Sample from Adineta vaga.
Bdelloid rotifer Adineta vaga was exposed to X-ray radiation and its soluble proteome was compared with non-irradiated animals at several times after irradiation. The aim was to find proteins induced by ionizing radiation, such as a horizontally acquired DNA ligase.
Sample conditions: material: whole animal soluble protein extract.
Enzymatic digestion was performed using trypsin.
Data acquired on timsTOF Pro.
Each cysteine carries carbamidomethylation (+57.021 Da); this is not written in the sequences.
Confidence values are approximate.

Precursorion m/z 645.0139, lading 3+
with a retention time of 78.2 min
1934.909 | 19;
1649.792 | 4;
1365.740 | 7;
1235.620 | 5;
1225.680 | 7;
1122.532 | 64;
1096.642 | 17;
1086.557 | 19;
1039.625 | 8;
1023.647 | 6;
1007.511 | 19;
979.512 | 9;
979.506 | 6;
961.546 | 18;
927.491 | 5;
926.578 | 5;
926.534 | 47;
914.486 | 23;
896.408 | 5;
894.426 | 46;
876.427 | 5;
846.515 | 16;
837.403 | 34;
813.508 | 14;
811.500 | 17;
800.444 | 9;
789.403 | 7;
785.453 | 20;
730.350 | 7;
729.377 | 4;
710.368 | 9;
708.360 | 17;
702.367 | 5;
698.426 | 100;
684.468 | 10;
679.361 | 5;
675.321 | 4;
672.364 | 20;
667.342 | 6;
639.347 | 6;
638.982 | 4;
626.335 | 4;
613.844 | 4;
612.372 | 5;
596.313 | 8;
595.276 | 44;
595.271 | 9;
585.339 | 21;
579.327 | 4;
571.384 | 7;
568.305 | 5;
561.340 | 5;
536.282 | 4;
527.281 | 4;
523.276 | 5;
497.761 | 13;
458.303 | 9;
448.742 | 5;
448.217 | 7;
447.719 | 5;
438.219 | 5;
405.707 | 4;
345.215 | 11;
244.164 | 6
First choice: RHWDIEGLDILNNLPK (confident, 99%)
Elemental formula: C87H137N25O25; Calculated monoisotopic mass: 1932.0217 Da; Precursor mass error: -1.0 ppm; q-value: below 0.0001; Measured neutral mass: 1932.020 Da
Matched peaks: 244.16 y2, 585.34 y5, 698.43 y6, 811.50 y7, 926.53 y8, 1039.63 y9, 1096.64 y10, 1225.68 y11, 595.28 b4, 708.36 b5, 837.40 b6, 894.43 b7, 447.72 b7++, 1007.51 b8, 1122.53 b9, 1235.62 b10, 568.31 y5-NH3, 979.51 a8, 639.35 precursor-NH3+++